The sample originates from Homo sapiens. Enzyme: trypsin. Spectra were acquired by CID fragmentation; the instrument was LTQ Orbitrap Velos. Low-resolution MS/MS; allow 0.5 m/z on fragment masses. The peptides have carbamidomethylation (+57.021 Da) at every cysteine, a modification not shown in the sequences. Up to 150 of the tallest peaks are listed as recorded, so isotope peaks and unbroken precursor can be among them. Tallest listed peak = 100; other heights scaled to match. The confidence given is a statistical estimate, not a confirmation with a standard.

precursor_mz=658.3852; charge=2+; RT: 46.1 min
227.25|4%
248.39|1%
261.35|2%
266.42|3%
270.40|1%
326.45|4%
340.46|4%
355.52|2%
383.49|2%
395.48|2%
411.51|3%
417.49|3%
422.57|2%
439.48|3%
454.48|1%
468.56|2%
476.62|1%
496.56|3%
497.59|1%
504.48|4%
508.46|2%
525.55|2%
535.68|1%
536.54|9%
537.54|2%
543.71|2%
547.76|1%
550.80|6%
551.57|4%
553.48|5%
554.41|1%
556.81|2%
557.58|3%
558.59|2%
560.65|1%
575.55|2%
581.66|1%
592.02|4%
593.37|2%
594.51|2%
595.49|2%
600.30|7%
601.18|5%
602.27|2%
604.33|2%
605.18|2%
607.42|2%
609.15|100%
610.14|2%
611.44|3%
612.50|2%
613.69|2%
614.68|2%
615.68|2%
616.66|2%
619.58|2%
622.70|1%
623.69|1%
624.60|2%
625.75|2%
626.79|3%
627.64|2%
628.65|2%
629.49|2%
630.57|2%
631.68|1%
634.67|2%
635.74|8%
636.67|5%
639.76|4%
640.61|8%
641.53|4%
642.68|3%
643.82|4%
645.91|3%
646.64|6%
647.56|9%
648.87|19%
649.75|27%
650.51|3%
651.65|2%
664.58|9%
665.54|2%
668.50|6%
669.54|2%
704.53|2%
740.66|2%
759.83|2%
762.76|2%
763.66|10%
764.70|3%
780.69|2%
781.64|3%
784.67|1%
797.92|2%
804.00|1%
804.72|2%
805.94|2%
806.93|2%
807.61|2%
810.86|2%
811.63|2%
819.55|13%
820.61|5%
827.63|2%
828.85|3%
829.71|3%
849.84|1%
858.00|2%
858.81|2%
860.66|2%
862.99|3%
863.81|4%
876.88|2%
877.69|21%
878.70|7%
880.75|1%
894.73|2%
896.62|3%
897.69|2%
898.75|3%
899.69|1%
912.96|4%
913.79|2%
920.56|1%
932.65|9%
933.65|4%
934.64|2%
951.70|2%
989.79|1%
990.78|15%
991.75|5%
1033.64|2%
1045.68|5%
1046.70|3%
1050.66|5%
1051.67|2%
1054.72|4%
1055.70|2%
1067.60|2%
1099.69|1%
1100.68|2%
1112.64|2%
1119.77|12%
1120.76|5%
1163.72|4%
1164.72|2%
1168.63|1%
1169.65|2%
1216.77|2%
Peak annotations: 266.42 is y2; 326.45 is b3; 411.51 is a4; 422.57 is y4; 536.54 is y5; 537.54 is y5 M+1; 553.48 is b5; 554.41 is b5 M+1; 609.15 is y11++; 647.56 is y6-NH3; 649.75 is prec-H2O++; 664.58 is y6; 665.54 is y6 M+1; 763.66 is y7; 764.70 is y7 M+1; 877.69 is y8; 878.70 is y8 M+1; 990.78 is y9; 991.75 is y9 M+1; 1050.66 is b10; 1051.67 is b10 M+1; 1119.77 is y10; 1120.76 is y10 M+1; 1163.72 is b11; 1164.72 is b11 M+1
Match: VPELNVQNGVLK[Label:13C(6)] (confidence 99%)
PTMs: a heavy SILAC label on K12 | Formula: C52[13C]6H100N16O18 | Share of listed intensity explained: 44% | Bonds covered: 10 of 11 | Protein: Splicing factor 3B subunit 1 (SF3B1, O75533) | Location: 1138-1149 | Protein's organism: Homo sapiens | Measured neutral mass: 1314.756 Da | Residues whose order the peaks leave open: G9-V10